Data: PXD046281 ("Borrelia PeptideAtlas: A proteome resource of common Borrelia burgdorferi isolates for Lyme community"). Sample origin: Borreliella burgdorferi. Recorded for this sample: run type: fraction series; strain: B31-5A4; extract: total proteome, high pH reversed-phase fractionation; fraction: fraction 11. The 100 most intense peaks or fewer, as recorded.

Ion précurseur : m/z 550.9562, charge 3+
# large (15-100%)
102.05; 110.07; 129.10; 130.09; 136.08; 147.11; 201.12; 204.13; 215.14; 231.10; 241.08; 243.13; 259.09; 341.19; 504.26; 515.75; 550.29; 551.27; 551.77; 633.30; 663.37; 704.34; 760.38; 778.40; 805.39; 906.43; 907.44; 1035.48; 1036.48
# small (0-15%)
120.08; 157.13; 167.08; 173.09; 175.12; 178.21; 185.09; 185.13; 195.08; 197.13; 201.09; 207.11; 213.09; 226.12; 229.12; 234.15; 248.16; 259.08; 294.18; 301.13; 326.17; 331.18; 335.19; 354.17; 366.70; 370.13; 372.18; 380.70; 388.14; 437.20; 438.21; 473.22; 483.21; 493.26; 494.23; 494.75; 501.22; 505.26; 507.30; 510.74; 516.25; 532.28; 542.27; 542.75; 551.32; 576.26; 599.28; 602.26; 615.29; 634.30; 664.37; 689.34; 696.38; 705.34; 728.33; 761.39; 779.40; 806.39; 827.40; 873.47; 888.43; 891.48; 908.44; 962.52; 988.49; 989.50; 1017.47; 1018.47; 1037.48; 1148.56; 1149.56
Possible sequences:
* M(ox)KHYLAIDIGGTSTK | firm
Calculated monoisotopic mass: 1649.8447 Da; Precursor mass error: +1.3 ppm; Observed mass: 1649.847 Da; Residues the ladder does not order: M1-Y4, I9-G10, G11-T12
Fragment ions:
* 110.07 = immonium H
* 129.10 = y1-H2O
* 130.09 = y1-NH3
* 136.08 = immonium Y
* 147.11 = y1
* 248.16 = y2
* 335.19 = y3
* 380.70 = b6²⁺
* 493.26 = y5
* 494.75 = b8²⁺
* 532.28 = y6-H2O
* 576.26 = b4
* 663.37 = y7
* 664.37 = y7 M+1
* 689.34 = b5
* 696.38 = b6-CH4SO
* 760.38 = b6
* 761.39 = b6 M+1
* 778.40 = y8
* 779.40 = y8 M+1
* 873.47 = b7
* 891.48 = y9
* 962.52 = y10
* 988.49 = b8
* 989.50 = b8 M+1